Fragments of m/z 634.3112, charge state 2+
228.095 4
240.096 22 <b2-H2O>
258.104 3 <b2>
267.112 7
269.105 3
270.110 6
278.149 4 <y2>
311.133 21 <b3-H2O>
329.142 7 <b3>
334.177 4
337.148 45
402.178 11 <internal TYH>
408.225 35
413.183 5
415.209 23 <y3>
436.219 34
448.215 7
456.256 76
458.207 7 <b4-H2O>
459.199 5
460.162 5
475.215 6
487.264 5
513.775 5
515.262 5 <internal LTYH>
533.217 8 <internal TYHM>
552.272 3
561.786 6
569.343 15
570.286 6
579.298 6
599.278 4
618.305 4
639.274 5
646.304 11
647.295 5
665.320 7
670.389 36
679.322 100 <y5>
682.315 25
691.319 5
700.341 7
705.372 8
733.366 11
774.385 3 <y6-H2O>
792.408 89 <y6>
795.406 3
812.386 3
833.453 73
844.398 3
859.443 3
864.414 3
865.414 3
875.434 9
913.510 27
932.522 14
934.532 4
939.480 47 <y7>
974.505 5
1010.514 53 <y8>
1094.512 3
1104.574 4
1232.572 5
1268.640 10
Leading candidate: EQAFLTYHMK
Assignment confidence: confident
Error: +0.9 ppm
Bond coverage: 6 of 9
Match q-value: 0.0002
Organism: Homo sapiens
Order taken from the database: E1-Q2, T6-Y7, M9-K10

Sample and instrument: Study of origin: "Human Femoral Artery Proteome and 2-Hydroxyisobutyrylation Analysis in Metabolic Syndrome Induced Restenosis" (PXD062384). The sample was prepared from Homo sapiens. Cleaved with trypsin. The experiment used timsTOF Pro as its mass spectrometer. Fragments with a clear isotope pattern were recalculated as singly charged ions.